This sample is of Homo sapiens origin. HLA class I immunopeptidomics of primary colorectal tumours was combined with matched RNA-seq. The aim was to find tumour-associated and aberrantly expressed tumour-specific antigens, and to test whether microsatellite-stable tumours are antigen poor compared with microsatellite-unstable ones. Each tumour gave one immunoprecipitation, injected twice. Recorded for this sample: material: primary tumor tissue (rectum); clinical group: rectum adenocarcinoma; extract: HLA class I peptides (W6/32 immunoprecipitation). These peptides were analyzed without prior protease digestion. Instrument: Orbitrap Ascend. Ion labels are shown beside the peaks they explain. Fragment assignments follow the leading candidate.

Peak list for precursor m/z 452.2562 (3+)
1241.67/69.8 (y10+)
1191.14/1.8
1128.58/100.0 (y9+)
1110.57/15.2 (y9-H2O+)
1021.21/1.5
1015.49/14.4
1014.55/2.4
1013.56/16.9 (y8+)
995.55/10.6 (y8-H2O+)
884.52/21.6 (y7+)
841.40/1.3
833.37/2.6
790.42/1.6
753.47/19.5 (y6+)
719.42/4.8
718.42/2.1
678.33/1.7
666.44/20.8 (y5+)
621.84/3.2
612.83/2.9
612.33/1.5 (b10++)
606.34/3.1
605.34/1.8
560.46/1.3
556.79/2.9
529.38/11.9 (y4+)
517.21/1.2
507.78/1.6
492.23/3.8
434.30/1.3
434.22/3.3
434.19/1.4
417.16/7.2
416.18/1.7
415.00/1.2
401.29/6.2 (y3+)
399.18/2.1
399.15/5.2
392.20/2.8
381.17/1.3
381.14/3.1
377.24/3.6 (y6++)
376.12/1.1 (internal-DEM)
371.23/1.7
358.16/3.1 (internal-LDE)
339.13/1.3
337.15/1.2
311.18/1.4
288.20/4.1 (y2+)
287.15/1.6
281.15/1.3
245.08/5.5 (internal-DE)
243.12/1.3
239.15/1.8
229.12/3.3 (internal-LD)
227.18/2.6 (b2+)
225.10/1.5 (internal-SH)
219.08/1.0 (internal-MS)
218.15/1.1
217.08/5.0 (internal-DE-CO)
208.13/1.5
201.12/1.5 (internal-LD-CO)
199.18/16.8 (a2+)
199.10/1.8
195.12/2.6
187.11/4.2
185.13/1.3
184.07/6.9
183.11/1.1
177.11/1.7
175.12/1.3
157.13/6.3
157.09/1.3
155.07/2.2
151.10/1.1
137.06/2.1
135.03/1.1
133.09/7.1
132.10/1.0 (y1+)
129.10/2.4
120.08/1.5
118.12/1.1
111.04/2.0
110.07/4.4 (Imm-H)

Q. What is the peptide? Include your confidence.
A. ILDEMSHKLRL
Posterior probability: 99%

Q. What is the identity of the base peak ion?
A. Assignment for m/z 1128.58: y9+, i.e. the last 9 residues (DEMSHKLRL), charge 1+.

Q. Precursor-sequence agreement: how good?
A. The error is +2.1 ppm, given a calculated m/z of 452.2552.

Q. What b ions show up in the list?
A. b2 and b10.